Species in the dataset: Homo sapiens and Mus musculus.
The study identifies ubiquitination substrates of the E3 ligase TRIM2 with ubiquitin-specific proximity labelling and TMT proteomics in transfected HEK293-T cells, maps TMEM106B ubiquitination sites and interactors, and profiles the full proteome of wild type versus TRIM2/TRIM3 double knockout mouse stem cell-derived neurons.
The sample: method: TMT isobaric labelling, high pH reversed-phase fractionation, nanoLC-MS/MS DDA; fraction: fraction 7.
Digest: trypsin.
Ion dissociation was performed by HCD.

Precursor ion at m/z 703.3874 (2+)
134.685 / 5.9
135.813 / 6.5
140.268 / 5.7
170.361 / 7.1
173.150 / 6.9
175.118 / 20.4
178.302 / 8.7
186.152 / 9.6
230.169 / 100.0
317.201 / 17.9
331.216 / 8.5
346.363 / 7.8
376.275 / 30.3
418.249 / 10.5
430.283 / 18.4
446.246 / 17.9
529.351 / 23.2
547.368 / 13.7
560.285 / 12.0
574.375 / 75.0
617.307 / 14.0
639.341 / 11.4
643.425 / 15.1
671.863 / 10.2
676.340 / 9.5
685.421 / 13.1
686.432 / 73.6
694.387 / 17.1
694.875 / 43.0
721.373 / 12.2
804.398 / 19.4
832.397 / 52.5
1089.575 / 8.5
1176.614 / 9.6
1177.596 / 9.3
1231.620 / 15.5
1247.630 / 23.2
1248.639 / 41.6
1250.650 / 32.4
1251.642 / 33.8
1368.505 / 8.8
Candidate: (tmt)-SENGSQPTK(tmt)
Probability: 95%
Chemical formula: C53[13C]8H102N14[15N]2O21
Order not shown by the fragments: S5-Q6, P7-T8
Labelled peaks:
376.275 y1
574.375 y3
1089.575 y8
317.201 b1
446.246 b2
560.285 b3
617.307 b4
832.397 b6
418.249 a2
804.398 a6
694.387 precursor-H2O²⁺
694.875 precursor-NH3²⁺
230.169 intact tag